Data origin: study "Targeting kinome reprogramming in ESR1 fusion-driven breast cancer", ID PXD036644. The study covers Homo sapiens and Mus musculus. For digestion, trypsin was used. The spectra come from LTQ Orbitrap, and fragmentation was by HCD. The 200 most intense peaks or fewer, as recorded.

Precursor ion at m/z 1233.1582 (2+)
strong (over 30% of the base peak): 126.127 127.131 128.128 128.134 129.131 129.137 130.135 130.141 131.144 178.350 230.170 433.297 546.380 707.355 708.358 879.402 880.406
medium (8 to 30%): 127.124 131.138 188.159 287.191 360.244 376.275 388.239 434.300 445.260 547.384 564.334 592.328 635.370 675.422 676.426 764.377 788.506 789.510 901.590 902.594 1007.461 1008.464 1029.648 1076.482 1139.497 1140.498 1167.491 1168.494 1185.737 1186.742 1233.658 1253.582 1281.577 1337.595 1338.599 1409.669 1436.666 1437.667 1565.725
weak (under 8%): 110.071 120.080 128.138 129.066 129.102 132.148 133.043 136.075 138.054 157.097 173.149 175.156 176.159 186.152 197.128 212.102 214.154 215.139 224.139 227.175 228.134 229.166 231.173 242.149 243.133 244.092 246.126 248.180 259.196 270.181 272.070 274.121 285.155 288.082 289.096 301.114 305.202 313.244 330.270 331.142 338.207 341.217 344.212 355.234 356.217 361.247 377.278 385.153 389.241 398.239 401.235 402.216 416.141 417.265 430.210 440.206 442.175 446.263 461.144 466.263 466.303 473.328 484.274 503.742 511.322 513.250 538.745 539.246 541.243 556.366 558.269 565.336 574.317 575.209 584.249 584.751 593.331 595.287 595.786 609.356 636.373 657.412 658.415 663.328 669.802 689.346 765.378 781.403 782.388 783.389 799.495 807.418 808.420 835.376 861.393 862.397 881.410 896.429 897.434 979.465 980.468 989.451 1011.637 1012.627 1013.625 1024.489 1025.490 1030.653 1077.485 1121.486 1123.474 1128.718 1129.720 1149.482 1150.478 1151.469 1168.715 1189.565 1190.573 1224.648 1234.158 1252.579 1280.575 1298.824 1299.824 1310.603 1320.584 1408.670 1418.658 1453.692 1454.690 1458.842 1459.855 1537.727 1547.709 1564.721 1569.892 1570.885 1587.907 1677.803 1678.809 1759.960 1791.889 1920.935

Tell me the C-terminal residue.
Lysine, symbol K.

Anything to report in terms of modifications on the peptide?
Yes, it is modified: a TMT 6/10/11-plex tag on the N-terminus, carbamidomethylation on C9 and a TMT 6/10/11-plex tag on K19.

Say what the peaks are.
y1 +K[TMT6plex]: 376.275
y2 +G: 433.297
y3 +L: 546.380
y4 +E: 675.422
y5 +L: 788.506
y6 +L: 901.590
y7 +Q: 1029.648
y8 +V: 1128.718
y9 +G: 1185.737
y10 +L: 1298.824
y11 +C[Carbamidomethyl]: 1458.842
b1 +[TMT6plex]-G: 287.191
b2 +T: 388.239
b3 +G: 445.260
b4 +F: 592.328
b5 +D: 707.355
b6 +G: 764.377
b7 +D: 879.402
b8 +Q: 1007.461
b9 +C[Carbamidomethyl]: 1167.491
b10 +L: 1280.575
b11 +G: 1337.595
b12 +V: 1436.666
b13 +Q: 1564.721
b14 +L: 1677.803
y4-18: 657.412
y7-18: 1011.637
y7-17: 1012.627
y9-17: 1168.715
y12-17: 1569.892
b4-18: 574.317
b5-18: 689.346
b7-18: 861.393
b8-18: 989.451
b9-18: 1149.482
b12-18: 1418.658
b13-17: 1547.709
a1: 259.196
a2: 360.244
a3: 417.265
a4: 564.334
a8: 979.465
a9: 1139.497
a10: 1252.579
a12: 1408.670
prec-17^2: 1224.648
int(GV-28): 129.102
int(GV): 157.097
int(QL-28): 214.154
int(LE-28): 215.139
int(LL): 227.175
int(VQ): 228.134
int(QL): 242.149
int(LE): 243.133
int(DQ): 244.092
int(C[Carbamidomethyl]L-28): 246.126
int(LGV): 270.181
int(C[Carbamidomethyl]L): 274.121
int(GVQ): 285.155
int(DGD): 288.082
int(QC[Carbamidomethyl]): 289.096
int(GDQ): 301.114
int(C[Carbamidomethyl]LG): 331.142
int(LLE-18): 338.207
int(VQL): 341.217
int(QLL): 355.234
int(LLE): 356.217
int(LGVQ): 398.239
int(DGDQ): 416.141
int(C[Carbamidomethyl]LGV): 430.210
int(GDQC[Carbamidomethyl]): 461.144
int(QLLE): 484.274
imm F: 120.080
imm C(cam): 133.043
cleaved tag: 230.170
reporter ion: 126.127
reporter ion: 127.124
reporter ion: 127.131
reporter ion: 128.128
reporter ion: 128.134
reporter ion: 128.138
reporter ion: 129.131
reporter ion: 129.137
reporter ion: 130.135
reporter ion: 130.141
reporter ion: 131.138
reporter ion: 131.144
reporter ion M+1: 132.148
cleaved tag M+1: 231.173
a2 M+1: 361.247
y1 M+1: 377.278
b2 M+1: 389.241
y2 M+1: 434.300
b3 M+1: 446.263
y3 M+1: 547.384
a4 M+1: 565.336
b4 M+1: 593.331
y4-18 M+1: 658.415
y4 M+1: 676.426
b5 M+1: 708.358
b6 M+1: 765.378
y5 M+1: 789.510
b7-18 M+1: 862.397
b7 M+1: 880.406
b7 M+2: 881.410
y6 M+1: 902.594
a8 M+1: 980.468
b8 M+1: 1008.464
y7-17 M+1: 1013.625
y7 M+1: 1030.653
a9 M+1: 1140.498
b9-18 M+1: 1150.478
b9 M+1: 1168.494
y9 M+1: 1186.742
a10 M+1: 1253.582
b10 M+1: 1281.577
y10 M+1: 1299.824
b11 M+1: 1338.599
b12 M+1: 1437.667
y11 M+1: 1459.855
b13 M+1: 1565.725
y12-17 M+1: 1570.885

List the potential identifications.
1) [TMT6plex]-GTGFDGDQC[Carbamidomethyl]LGVQLLELGK[TMT6plex] | 0.99